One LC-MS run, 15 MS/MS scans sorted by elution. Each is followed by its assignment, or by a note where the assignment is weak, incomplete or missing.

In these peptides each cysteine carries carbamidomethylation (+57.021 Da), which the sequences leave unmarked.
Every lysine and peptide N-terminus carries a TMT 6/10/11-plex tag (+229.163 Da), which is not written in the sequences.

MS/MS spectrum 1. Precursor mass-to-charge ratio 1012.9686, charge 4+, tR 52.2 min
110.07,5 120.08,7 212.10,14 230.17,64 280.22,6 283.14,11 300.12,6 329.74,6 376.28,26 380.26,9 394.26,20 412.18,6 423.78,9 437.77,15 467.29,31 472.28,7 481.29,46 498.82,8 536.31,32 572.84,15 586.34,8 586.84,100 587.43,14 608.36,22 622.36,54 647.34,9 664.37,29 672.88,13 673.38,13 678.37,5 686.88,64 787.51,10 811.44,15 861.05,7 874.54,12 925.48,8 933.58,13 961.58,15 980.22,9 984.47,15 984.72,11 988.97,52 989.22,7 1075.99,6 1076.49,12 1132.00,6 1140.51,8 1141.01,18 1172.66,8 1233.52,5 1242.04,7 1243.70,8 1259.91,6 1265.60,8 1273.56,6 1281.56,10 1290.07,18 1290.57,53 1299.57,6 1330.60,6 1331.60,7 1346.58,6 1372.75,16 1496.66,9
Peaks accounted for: 376.28 y1, 536.31 y2, 664.37 y3, 811.44 y4, 925.48 y5, 1330.60 y9, 587.43 b1, 329.74 b2^2+, 787.51 b3, 394.26 b3^2+, 874.54 b4, 437.77 b4^2+, 961.58 b5, 481.29 b5^2+, 1172.66 b7, 586.84 b7^2+, 1243.70 b8, 622.36 b8^2+, 1372.75 b9, 686.88 b9^2+, 647.34 y3-NH3, 1075.99 y17-H3PO4^2+, 1140.51 y18-H3PO4^2+, 1290.07 y21-H3PO4^2+, 472.28 b5-H2O^2+, 678.37 b9-NH3^2+, 933.58 a5, 212.10 PN internal, 283.14 PNA internal, 300.12 PSD internal, 412.18 PNAE internal, 110.07 imm H, 120.08 imm F, 230.17 cleaved tag, 1076.49 y17-H3PO4^2+ isotope, 1141.01 y18-H3PO4^2+ isotope, 1290.57 y21-H3PO4^2+ isotope, 1331.60 y9 isotope
Proposed peptide: KAESSPNAEPSDEGNSREHS(+79.97)AGSCTNFQCK (confidence 50%) or KAESSPNAEPSDEGNS(+79.97)REHSAGSCTNFQCK (confidence 40%)
The site of the modification is ambiguous.

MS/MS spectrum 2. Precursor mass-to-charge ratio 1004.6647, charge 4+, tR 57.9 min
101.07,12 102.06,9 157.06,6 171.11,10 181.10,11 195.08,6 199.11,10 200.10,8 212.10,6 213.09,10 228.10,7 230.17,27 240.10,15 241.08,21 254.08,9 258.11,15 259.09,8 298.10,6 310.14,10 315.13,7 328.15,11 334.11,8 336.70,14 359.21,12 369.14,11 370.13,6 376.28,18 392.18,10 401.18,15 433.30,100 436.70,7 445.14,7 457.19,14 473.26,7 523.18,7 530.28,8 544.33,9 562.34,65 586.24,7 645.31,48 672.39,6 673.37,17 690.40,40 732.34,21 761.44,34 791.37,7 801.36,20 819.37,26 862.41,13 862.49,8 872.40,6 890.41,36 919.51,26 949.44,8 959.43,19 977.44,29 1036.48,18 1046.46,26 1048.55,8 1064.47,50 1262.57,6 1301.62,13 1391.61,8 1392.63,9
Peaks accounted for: 376.28 y1, 433.30 y2, 562.34 y3, 690.40 y4, 761.44 y5, 862.49 y6, 919.51 y7, 1048.55 y8, 359.21 b1, 473.26 b3, 530.28 b4, 645.31 b5, 732.34 b6, 819.37 b7, 890.41 b8, 977.44 b9, 1064.47 b10, 1262.57 b12, 1391.61 b13, 544.33 y3-H2O, 672.39 y4-H2O, 673.37 y4-NH3, 336.70 y4-H2O^2+, 1392.63 y11-H3PO4, 801.36 b7-H2O, 872.40 b8-H2O, 959.43 b9-H2O, 1046.46 b10-H2O, 791.37 a7, 862.41 a8, 949.44 a9, 1036.48 a10, 171.11 PT-CO internal, 181.10 PT-H2O internal, 199.11 PT internal, 200.10 AQ internal, 240.10 EQ-H2O internal, 241.08 EE-H2O internal, 258.11 EQ internal, 259.09 EE internal, 310.14 PTE-H2O internal, 315.13 EQG internal, 328.15 PTE internal, 334.11 GEM(+15.99) internal, 457.19 PTEE internal, 586.24 PTEEE internal, 101.07 imm Q, 102.06 imm E, 230.17 cleaved tag
Proposed peptide: EGGGDSSASSPTEEEQEQGEM(+15.99)SACS(+79.97)DEGTAQEGK (confidence 70%) or EGGGDSSASSPTEEEQEQGEM(+15.99)S(+79.97)ACSDEGTAQEGK (confidence 25%) or EGGGDSSASSPT(+79.97)EEEQEQGEM(+15.99)SACSDEGTAQEGK (confidence 5%)
The site of the modification is ambiguous.

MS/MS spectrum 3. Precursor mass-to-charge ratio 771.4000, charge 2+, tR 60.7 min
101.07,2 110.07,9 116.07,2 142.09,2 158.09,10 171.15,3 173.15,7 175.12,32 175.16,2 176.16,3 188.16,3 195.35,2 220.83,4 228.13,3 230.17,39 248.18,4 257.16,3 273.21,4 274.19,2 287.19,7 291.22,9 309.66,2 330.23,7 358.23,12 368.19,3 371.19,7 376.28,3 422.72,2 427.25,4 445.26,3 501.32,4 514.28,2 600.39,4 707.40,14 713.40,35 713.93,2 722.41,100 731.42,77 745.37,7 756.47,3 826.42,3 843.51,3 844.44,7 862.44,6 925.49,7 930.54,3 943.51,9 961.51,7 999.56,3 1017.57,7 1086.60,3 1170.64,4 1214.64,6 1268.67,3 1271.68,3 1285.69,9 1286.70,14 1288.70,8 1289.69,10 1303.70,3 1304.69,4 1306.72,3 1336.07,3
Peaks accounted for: 175.12 y1, 274.19 y2, 501.32 y4, 600.39 y5, 756.47 y7, 843.51 y8, 930.54 y9, 1017.57 y10, 287.19 b1, 358.23 b2, 158.09 y1-NH3, 257.16 y2-NH3, 999.56 y10-H2O, 1086.60 y11-H3PO4, 427.25 b3-H3PO4, 514.28 b4-H3PO4, 745.37 b7-H3PO4, 844.44 b8-H3PO4, 943.51 b9-H3PO4, 1170.64 b11-H3PO4, 330.23 a2, 722.41 parent-H3PO4^2+, 228.13 VQ internal, 101.07 imm Q, 230.17 cleaved tag
Proposed peptide: GAS(+79.97)SSSGVVVQVR (confidence 55%) or GASS(+79.97)SSGVVVQVR (confidence 40%)
The site of the modification is ambiguous.

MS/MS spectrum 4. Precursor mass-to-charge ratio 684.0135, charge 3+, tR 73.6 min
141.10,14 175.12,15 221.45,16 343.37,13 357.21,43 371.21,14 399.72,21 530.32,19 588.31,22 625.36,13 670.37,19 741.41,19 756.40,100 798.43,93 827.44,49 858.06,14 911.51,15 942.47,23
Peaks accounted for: 175.12 y1, 588.31 y6, 756.40 y8, 827.44 y9, 942.47 y10, 530.32 b3, 670.37 b5-H3PO4, 741.41 b6-H3PO4, 798.43 b7-H3PO4, 911.51 b8-H3PO4
Proposed peptide: QTAAS(+79.97)AGLVDAPAPSAASR (confidence 95%) or QT(+79.97)AASAGLVDAPAPSAASR (confidence 5%)
The site of the modification is ambiguous.

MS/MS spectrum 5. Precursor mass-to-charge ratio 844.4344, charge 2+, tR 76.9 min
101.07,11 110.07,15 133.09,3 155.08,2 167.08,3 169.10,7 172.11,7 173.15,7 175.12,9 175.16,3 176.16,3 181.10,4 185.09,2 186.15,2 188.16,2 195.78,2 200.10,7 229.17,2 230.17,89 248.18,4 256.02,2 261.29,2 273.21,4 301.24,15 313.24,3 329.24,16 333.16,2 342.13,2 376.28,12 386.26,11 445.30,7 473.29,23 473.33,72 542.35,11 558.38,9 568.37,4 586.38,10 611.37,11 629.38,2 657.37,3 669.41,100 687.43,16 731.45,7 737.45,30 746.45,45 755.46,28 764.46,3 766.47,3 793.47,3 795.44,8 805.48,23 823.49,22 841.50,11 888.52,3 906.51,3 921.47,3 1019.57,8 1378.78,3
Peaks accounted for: 376.28 y1, 473.33 y2, 921.47 y6, 329.24 b1, 386.26 b2, 473.29 b3, 586.38 b4, 542.35 y3-H3PO4, 629.38 y4-H3PO4, 823.49 y6-H3PO4, 568.37 b4-H2O, 669.41 b5-H3PO4, 766.47 b6-H3PO4, 301.24 a1, 445.30 a3, 558.38 a4, 795.44 parent-H3PO4^2+, 167.08 PS-H2O internal, 185.09 PS internal, 230.17 cleaved tag
Proposed peptide: VGSLT(+79.97)PPSS(+79.97)PK (confidence 95%)

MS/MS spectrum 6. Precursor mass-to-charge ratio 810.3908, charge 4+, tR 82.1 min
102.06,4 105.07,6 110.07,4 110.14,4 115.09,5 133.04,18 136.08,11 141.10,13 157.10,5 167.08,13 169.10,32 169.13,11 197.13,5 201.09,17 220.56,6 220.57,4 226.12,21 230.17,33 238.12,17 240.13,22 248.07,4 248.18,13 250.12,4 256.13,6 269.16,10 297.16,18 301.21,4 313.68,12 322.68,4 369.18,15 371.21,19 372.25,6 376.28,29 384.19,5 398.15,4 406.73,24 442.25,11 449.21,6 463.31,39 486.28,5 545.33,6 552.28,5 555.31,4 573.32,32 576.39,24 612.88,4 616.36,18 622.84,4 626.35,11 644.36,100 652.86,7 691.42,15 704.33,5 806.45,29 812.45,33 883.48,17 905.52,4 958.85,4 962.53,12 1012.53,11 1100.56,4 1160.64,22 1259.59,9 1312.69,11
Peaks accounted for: 376.28 y1, 463.31 y2, 576.39 y3, 691.42 y4, 806.45 y5, 905.52 y6, 962.53 y7, 1160.64 y9, 301.21 b1, 372.25 b2, 486.28 b4, 573.32 b5, 644.36 b6, 812.45 b8, 883.48 b9, 1012.53 b10, 1259.59 b12, 555.31 b5-H2O, 626.35 b6-H2O, 545.33 a5, 616.36 a6, 141.10 AP-CO internal, 157.10 GV internal, 169.10 AP internal, 201.09 AE internal, 226.12 PAG internal, 238.12 SAP-H2O internal, 240.13 APA internal, 248.07 SC internal, 256.13 SAP internal, 297.16 APAG internal, 369.18 PAAE internal, 384.19 PAGAS internal, 102.06 imm E, 133.04 imm C(cam), 230.17 cleaved tag
Proposed peptide: AAGGSAPAAESCPSAPAGAST(+79.97)PTGVDDLSK (confidence 50%) or AAGGSAPAAESCPS(+79.97)APAGASTPTGVDDLSK (confidence 25%) or AAGGSAPAAESCPSAPAGAS(+79.97)TPTGVDDLSK (confidence 20%)
The site of the modification is ambiguous.

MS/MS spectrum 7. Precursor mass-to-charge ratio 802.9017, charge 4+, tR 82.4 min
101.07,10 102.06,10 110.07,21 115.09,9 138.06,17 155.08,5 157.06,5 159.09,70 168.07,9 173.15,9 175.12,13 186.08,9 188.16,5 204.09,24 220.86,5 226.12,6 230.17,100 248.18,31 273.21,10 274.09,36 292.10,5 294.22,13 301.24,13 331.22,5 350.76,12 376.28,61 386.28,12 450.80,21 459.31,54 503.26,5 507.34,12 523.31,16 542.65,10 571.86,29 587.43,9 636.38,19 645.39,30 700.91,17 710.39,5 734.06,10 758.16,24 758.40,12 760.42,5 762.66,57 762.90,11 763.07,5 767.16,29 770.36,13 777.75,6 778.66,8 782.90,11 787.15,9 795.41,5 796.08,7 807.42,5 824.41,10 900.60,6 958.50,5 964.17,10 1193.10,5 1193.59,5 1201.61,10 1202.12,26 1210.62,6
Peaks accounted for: 376.28 y1, 523.31 y2, 824.41 y4, 587.43 b1, 294.22 b1^2+, 350.76 b2^2+, 386.28 b3^2+, 900.60 b4, 450.80 b4^2+, 507.34 b5^2+, 571.86 b6^2+, 636.38 b7^2+, 700.91 b8^2+, 459.31 y2-CH4SO, 645.39 y3-CH4SO, 760.42 y4-CH4SO, 1201.61 b18-H3PO4^2+, 101.07 imm Q, 102.06 imm E, 159.09 imm W, 230.17 cleaved tag, 1202.12 b18-H3PO4^2+ isotope
Proposed peptide: KIAELEEERSQGS(+79.97)TSNSDWM(+15.99)K (confidence 25%) or KIAELEEERSQGSTSNS(+79.97)DWM(+15.99)K (confidence 20%) or KIAELEEERS(+79.97)QGSTSNSDWM(+15.99)K (confidence 15%) or KIAELEEERSQGSTS(+79.97)NSDWM(+15.99)K (confidence 15%)
The site of the modification is ambiguous.

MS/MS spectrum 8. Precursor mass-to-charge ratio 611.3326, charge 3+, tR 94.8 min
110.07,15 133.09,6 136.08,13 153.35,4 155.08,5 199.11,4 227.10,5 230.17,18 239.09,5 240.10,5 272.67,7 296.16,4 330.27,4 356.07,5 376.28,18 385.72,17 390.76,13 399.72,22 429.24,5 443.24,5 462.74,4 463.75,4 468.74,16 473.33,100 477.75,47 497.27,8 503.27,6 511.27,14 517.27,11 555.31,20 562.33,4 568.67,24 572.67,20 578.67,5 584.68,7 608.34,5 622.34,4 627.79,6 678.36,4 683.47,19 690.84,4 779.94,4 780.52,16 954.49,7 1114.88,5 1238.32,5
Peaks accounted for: 376.28 y1, 473.33 y2, 683.47 y4, 780.52 y5, 390.76 y5^2+, 399.72 b5^2+, 443.24 b6^2+, 555.31 b3-NH3, 954.49 b7-H3PO4, 477.75 b7-H3PO4^2+, 578.67 parent-H3PO4^3+, 199.11 EP-CO internal, 227.10 EP internal, 230.17 cleaved tag
Proposed peptide: GREPESS(+79.97)PPLPK (confidence 98%)

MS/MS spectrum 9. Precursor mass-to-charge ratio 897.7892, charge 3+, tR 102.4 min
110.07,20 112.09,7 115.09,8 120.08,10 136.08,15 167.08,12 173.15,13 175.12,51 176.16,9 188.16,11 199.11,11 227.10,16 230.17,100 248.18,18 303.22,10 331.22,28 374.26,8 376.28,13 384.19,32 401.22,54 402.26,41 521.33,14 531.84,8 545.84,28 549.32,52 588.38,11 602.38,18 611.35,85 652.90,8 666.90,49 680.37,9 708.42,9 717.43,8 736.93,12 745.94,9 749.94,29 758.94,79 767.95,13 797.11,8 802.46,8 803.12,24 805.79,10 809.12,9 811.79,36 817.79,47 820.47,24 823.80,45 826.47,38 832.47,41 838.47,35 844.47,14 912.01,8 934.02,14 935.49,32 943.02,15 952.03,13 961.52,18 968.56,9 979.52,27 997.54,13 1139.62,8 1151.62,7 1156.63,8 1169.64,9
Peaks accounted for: 175.12 y1, 401.22 y3, 611.35 y5, 331.22 b1, 402.26 b2, 549.32 b3, 545.84 b6^2+, 602.38 b7^2+, 666.90 b8^2+, 717.43 b9^2+, 384.19 y3-NH3, 680.37 y6-H3PO4, 979.52 y9-H3PO4, 708.42 b9-H2O^2+, 758.94 b10-H3PO4^2+, 303.22 a1, 374.26 a2, 521.33 a3, 199.11 PT internal, 227.10 PE internal, 112.09 imm R-NH3, 120.08 imm F, 230.17 cleaved tag
Proposed peptide: TAFPSKLETT(+79.97)PTTS(+79.97)PLPER (confidence 70%) or TAFPSKLET(+79.97)TPTTS(+79.97)PLPER (confidence 20%)
The site of the modification is ambiguous.

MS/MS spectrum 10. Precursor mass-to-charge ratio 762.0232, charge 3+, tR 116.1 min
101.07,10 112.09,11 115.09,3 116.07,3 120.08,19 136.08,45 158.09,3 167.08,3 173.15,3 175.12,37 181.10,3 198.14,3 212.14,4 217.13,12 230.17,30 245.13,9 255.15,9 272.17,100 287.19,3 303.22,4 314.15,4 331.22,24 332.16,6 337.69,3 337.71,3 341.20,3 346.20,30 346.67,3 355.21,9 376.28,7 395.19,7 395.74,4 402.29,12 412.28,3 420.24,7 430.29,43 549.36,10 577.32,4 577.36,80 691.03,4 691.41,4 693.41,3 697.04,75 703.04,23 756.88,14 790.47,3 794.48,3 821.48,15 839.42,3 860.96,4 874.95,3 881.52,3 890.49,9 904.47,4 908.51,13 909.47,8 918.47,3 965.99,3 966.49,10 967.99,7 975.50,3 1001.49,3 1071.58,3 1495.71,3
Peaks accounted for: 175.12 y1, 272.17 y2, 346.67 y5^2+, 395.19 y6^2+, 331.22 b1, 430.29 b2, 577.36 b3, 821.48 b5, 908.51 b6, 1071.58 b7, 158.09 y1-NH3, 255.15 y2-NH3, 341.20 y3-H3PO4, 691.41 y6-H3PO4, 346.20 y6-H3PO4^2+, 412.28 b2-H2O, 890.49 b6-H2O, 303.22 a1, 402.29 a2, 549.36 a3, 217.13 FP-CO internal, 245.13 FP internal, 314.15 PFS-H2O internal, 332.16 PFS internal, 101.07 imm Q, 112.09 imm R-NH3, 120.08 imm F, 136.08 imm Y, 230.17 cleaved tag
Proposed peptide: TVFPFSYQES(+79.97)PPRS(+79.97)PR (confidence 98%)

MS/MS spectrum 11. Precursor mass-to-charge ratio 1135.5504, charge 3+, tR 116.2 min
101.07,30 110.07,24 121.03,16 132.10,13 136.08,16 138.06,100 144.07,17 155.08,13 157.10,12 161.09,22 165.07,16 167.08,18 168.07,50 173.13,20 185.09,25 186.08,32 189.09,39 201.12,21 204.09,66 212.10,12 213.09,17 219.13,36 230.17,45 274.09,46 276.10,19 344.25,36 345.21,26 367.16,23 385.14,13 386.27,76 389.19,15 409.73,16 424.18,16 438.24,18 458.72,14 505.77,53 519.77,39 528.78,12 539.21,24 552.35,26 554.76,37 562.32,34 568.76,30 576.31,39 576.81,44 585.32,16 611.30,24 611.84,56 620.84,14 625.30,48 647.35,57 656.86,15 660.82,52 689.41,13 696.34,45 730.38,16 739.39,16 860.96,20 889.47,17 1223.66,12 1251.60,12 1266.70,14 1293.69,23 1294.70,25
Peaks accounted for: 132.10 y1, 219.13 y2, 386.27 b1, 458.72 b5^2+, 568.76 b7^2+, 625.30 b8^2+, 660.82 b9^2+, 696.34 b10^2+, 201.12 y2-H2O, 552.35 b3-H3PO4, 689.41 b4-H3PO4, 345.21 b4-H3PO4^2+, 409.73 b5-H3PO4^2+, 438.24 b6-H3PO4^2+, 519.77 b7-H3PO4^2+, 576.31 b8-H3PO4^2+, 611.84 b9-H3PO4^2+, 1293.69 b10-H3PO4, 647.35 b10-H3PO4^2+, 739.39 b12-H3PO4^2+, 212.10 GPG internal, 367.16 PGPD internal, 385.14 PDGD internal, 389.19 M(+15.99)QL internal, 424.18 PGPDG internal, 539.21 PGPDGD internal, 101.07 imm Q, 110.07 imm H, 136.08 imm Y, 230.17 cleaved tag, 576.81 b8-H3PO4^2+ isotope, 1294.70 b10-H3PO4 isotope
Proposed peptide: RPS(+79.97)HEGYLAAPSLEGPGPDGDGQM(+15.99)QLVTSL (confidence 90%)

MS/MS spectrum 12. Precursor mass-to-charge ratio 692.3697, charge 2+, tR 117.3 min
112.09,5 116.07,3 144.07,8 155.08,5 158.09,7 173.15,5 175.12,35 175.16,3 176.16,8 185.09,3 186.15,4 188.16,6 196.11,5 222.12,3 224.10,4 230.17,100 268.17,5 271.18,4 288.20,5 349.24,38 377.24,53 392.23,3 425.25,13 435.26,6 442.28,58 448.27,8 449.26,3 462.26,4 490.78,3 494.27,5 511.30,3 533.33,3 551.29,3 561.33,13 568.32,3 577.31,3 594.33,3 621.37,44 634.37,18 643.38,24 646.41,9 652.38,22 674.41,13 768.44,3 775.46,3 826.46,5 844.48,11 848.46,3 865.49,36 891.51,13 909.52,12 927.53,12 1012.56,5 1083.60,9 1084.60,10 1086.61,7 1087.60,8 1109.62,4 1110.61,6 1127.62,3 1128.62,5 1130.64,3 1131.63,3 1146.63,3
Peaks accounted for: 175.12 y1, 288.20 y2, 442.28 y4, 377.24 b1, 561.33 b3, 674.41 b4, 775.46 b5, 158.09 y1-NH3, 271.18 y2-NH3, 425.25 y4-NH3, 511.30 y5-H3PO4, 909.52 y9-H3PO4, 844.48 b6-H3PO4, 349.24 a1, 533.33 a3, 646.41 a4, 643.38 parent-H3PO4^2+, 155.08 PG internal, 185.09 PS internal, 268.17 PGL internal, 112.09 imm R-NH3, 230.17 cleaved tag
Proposed peptide: FPSLTS(+79.97)PGLR (confidence 99%)

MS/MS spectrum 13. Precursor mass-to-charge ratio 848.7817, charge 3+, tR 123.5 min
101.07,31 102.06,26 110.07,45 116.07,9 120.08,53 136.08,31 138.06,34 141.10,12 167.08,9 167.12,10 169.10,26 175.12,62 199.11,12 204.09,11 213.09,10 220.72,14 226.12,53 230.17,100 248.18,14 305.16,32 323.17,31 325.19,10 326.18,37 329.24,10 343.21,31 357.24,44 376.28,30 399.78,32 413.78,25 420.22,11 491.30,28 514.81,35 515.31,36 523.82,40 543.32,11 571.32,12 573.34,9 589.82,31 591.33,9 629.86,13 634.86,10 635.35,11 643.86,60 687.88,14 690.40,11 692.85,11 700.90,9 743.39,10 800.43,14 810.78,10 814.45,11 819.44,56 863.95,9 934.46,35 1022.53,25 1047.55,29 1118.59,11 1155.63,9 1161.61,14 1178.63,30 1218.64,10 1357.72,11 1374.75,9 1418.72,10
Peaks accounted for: 175.12 y1, 343.21 y3, 591.33 y5, 690.40 y6, 819.44 y7, 934.46 y8, 1047.55 y9, 1418.72 y13, 692.85 b9^2+, 326.18 y3-NH3, 357.24 b3-H3PO4^2+, 413.78 b4-H3PO4^2+, 514.81 b6-H3PO4^2+, 543.32 b7-H3PO4^2+, 643.86 b9-H3PO4^2+, 814.45 b12-H3PO4^2+, 102.06 imm E, 120.08 imm F, 230.17 cleaved tag, 515.31 b6-H3PO4^2+ isotope
Proposed peptide: KGS(+79.97)ISDGSNILDEVTFPAR (confidence 98%)

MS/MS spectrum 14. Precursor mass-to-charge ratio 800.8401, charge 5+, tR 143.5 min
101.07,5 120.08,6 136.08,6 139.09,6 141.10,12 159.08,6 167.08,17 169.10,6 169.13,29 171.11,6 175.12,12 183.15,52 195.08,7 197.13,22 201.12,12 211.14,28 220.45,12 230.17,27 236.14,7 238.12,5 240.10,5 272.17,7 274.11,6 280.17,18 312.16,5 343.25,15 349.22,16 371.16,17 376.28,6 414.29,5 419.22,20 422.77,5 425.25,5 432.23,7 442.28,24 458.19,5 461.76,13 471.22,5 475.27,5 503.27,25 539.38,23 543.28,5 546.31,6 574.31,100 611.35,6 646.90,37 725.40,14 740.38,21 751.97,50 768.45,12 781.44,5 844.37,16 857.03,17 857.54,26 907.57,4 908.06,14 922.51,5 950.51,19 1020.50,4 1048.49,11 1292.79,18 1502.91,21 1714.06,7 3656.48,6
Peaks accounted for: 175.12 y1, 442.28 y4, 725.40 y7, 1292.79 y10, 646.90 y10^2+, 751.97 y12^2+, 857.03 y14^2+, 907.57 y15^2+, 432.23 b2, 503.27 b3, 574.31 b4, 1048.49 b8, 425.25 y4-NH3, 740.38 b6-H3PO4, 950.51 b8-H3PO4, 475.27 a3, 546.31 a4, 1020.50 a8, 141.10 AP-CO internal, 159.08 SA internal, 169.10 AP internal, 169.13 PV-CO internal, 171.11 GL internal, 183.15 PI-CO internal, 197.13 PV internal, 201.12 SL internal, 211.14 PI internal, 274.11 ASD internal, 312.16 DPV internal, 371.16 PASD internal, 458.19 PASDS internal, 230.17 cleaved tag, 857.54 y14^2+ isotope
Proposed peptide: DSAAPS(+79.97)PIPASDSLSADPVVTPLPLPLKPGEPGLR (confidence 90%)

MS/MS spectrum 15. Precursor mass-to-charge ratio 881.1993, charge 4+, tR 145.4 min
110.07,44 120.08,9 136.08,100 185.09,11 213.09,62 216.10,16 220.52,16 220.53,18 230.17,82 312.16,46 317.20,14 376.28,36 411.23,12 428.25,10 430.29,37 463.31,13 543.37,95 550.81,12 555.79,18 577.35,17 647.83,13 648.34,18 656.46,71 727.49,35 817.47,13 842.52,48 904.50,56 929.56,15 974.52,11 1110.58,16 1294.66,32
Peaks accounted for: 376.28 y1, 463.31 y2, 577.35 y3, 904.50 y6, 317.20 b1, 430.29 b2, 543.37 b3, 656.46 b4, 727.49 b5, 842.52 b6, 929.56 b7, 1110.58 y8-H3PO4, 555.79 y8-H3PO4^2+, 1294.66 y10-H3PO4, 647.83 y10-H3PO4^2+, 185.09 PS internal, 213.09 PD internal, 216.10 TN internal, 312.16 PDV internal, 411.23 PDVV internal, 110.07 imm H, 136.08 imm Y, 230.17 cleaved tag, 648.34 y10-H3PO4^2+ isotope
Proposed peptide: SLLLADSNGYTNLPDVVQPSHS(+79.97)PTENSK (confidence 90%)

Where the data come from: Sample organism: Mus musculus. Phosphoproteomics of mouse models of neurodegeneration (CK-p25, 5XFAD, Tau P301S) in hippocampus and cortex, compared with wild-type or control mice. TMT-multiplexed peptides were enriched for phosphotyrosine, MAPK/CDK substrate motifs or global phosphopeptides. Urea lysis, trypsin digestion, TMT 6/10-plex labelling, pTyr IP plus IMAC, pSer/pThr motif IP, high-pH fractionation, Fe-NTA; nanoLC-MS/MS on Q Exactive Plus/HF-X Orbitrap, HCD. Recorded for this sample: method: TMT labelled, phosphopeptide enrichment, LC-MS/MS. The enzyme used for digestion was trypsin. MS2 fragmentation method: HCD.